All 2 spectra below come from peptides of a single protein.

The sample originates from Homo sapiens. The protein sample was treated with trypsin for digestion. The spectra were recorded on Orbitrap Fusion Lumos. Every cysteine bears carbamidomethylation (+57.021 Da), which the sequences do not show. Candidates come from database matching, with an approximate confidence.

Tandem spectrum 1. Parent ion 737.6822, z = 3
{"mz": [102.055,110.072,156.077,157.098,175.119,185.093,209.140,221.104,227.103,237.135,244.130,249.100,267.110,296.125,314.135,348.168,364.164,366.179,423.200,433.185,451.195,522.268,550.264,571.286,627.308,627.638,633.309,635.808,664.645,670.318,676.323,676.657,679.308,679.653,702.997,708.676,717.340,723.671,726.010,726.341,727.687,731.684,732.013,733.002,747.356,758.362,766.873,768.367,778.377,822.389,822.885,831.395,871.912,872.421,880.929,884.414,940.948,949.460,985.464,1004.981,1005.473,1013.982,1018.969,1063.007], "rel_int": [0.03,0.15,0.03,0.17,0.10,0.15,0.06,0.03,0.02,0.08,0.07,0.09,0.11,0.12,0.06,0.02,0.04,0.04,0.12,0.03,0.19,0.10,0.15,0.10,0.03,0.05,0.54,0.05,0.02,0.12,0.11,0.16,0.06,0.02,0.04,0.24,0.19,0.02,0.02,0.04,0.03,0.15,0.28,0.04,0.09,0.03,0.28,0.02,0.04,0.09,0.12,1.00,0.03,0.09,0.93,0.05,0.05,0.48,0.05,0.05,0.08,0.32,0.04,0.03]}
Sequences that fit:
* SPEHVEVYERTHGQSHYR 99%
Labelled peaks: imm E at 102.055, imm H at 110.072, a2 at 157.098, y1 at 175.119, b2 at 185.093, int(HV-CO) at 209.140, int(PE) at 227.103, int(HV) at 237.135, int(EH-H2O) at 249.100, int(EH) at 267.110, b3-H2O at 296.125, b3 at 314.135, int(EHV-H2O) at 348.168, int(PEH) at 364.164, int(EHV) at 366.179, a4 at 423.200, b4-H2O at 433.185, b4 at 451.195, a5 at 522.268, b5 at 550.264, y9 2+ at 571.286, y15 3+ at 633.309, y10 2+ at 635.808, y16 3+ at 676.323, y16 3+ isotope at 676.657, b6 at 679.308, y17 3+ at 708.676, y11 2+ at 717.340, precursor-H2O 3+ at 731.684, precursor-NH3 3+ at 732.013, y6 at 747.356, y12-NH3 2+ at 758.362, y12 2+ at 766.873, b7 at 778.377, y13-H2O 2+ at 822.389, y13-NH3 2+ at 822.885, y13 2+ at 831.395, y14-NH3 2+ at 872.421, y14 2+ at 880.929, y7 at 884.414, y15-NH3 2+ at 940.948, y15 2+ at 949.460, y8 at 985.464, y16-H2O 2+ at 1004.981, y16-NH3 2+ at 1005.473, y16 2+ at 1013.982, b17 2+ at 1018.969

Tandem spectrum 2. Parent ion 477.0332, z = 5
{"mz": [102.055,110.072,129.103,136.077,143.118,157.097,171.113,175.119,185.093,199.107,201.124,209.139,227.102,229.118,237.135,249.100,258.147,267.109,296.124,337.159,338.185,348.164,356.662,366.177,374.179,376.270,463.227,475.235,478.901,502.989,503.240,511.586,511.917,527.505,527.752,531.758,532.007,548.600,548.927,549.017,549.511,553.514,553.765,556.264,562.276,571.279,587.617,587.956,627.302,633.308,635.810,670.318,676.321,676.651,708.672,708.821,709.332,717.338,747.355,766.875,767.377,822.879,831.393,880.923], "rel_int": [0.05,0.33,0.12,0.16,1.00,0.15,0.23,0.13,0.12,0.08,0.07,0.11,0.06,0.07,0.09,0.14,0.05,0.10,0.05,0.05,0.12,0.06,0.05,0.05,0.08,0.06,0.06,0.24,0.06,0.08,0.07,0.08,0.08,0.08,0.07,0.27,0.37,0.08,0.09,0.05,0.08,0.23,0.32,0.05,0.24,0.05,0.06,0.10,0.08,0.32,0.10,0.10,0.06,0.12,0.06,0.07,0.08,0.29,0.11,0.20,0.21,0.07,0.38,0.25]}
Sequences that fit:
* GLSPEHVEVYERTHGQSHYR 99%
Labelled peaks: imm E at 102.055, imm H at 110.072, imm Y at 136.077, a2 at 143.118, int(SP-CO) at 157.097, b2 at 171.113, y1 at 175.119, int(SP) at 185.093, int(PE-CO) at 199.107, int(LS) at 201.124, int(HV-CO) at 209.139, int(PE) at 227.102, int(VE) at 229.118, int(HV) at 237.135, int(EH-H2O) at 249.100, b3 at 258.147, int(EH) at 267.109, y5-NH3 2+ at 337.159, y2 at 338.185, int(EHV-H2O) at 348.164, int(EHV) at 366.177, y6 2+ at 374.179, int(PEHV) at 463.227, y3 at 475.235, y12 3+ at 511.586, y12 3+ isotope at 511.917, b10 2+ at 556.264, y4 at 562.276, y9 2+ at 571.279, y14 3+ at 587.617, y14 3+ isotope at 587.956, y10-NH3 2+ at 627.302, y15 3+ at 633.308, y10 2+ at 635.810, y16 3+ at 676.321, y16 3+ isotope at 676.651, y17 3+ at 708.672, y11-NH3 2+ at 708.821, y11 2+ at 717.338, y6 at 747.355, y12 2+ at 766.875, y12 2+ isotope at 767.377, y13-NH3 2+ at 822.879, y13 2+ at 831.393, y14 2+ at 880.923

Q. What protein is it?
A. Protamine-2 (PRM2, P04554).

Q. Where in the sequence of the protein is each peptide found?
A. GLSPEHVEVYERTHGQSHYR (35-54), SPEHVEVYERTHGQSHYR (37-54).

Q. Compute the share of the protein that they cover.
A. The peptides cover 20 of the 102 residues, i.e. 20%.